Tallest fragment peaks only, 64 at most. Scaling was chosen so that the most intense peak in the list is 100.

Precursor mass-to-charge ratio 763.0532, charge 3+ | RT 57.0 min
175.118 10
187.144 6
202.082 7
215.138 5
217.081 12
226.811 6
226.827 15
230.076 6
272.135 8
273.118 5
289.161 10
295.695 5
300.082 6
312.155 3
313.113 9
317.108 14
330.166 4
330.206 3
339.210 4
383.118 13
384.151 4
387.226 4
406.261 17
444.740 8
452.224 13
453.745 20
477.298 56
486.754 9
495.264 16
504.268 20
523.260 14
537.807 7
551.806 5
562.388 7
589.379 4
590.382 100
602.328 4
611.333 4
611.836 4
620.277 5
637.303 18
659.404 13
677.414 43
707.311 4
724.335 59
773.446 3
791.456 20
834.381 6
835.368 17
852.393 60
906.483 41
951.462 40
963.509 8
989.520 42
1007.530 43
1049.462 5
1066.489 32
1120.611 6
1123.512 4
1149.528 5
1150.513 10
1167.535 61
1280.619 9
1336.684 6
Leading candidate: (+304.21)-TALSNDTITDVQSNAYNR (99%)
Chemical formula: C89[13C]7H156N26[15N]2O36; Calculated mass: 2286.1413 Da; Mass error: -1.5 ppm; Cleavages seen: 17 of 17; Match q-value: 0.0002
Peak annotations:
175.118	y1
187.144	internal TI-CO
202.082	internal SN
215.138	internal TI
217.081	internal DT
230.076	internal ND
272.135	y2-NH3
273.118	internal SNA
289.161	y2
312.155	internal DTI-H2O
317.108	internal SND
330.166	internal DTI
406.261	b1
452.224	y3
477.298	b2
523.260	y4
562.388	a3
590.382	b3
620.277	y5-NH3
637.303	y5
659.404	b4-H2O
677.414	b4
707.311	y6-NH3
724.335	y6
773.446	b5-H2O
791.456	b5
834.381	y7-H2O
835.368	y7-NH3
852.393	y7
906.483	b6
951.462	y8
989.520	b7-H2O
1007.530	b7
1049.462	y9-NH3
1066.489	y9
1120.611	b8
1149.528	y10-H2O
1150.513	y10-NH3
1167.535	y10
1280.619	y11
1336.684	b10

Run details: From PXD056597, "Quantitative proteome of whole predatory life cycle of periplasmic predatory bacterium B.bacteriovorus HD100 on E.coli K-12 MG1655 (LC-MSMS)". The sample derives from Bdellovibrio bacteriovorus HD100. Sample conditions: strain: HD100 and K-12 MG1655; material: cell pellet; genotype: wild type; medium: Ca/HEPES buffer. The proteins had been digested by trypsin. Note that the instrument was Orbitrap Fusion Lumos.